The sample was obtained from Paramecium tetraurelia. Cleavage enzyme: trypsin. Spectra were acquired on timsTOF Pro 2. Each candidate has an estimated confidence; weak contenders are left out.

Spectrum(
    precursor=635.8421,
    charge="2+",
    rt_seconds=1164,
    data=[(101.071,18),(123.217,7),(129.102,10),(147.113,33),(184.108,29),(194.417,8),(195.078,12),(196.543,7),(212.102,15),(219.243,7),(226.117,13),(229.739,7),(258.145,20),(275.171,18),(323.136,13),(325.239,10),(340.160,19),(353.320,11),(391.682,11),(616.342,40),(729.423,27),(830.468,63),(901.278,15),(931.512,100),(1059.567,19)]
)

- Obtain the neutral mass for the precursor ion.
  1269.670 Da, from (m/z − 1.00728) × 2.

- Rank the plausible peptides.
  NPQTTLNQVQK, firm, 99%

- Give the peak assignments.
  Imm-Q (101.071), y1-H2O (129.102), y1 (147.113), a2 (184.108), b2-NH3 (195.078), b2 (212.102), int(PQ) (226.117), y2-NH3 (258.145), y2 (275.171), b3-NH3 (323.136), b3 (340.160), y5 (616.342), y6 (729.423), y7 (830.468), y8 (931.512), y9 (1059.567)

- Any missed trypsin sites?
  Count: 0.

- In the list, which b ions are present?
  b2 and b3.

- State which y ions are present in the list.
  y1, y2, y5, y6, y7, y8 and y9.

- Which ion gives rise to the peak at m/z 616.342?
  Assignment for m/z 616.342: y5, i.e. the last 5 residues (NQVQK), charge 1+.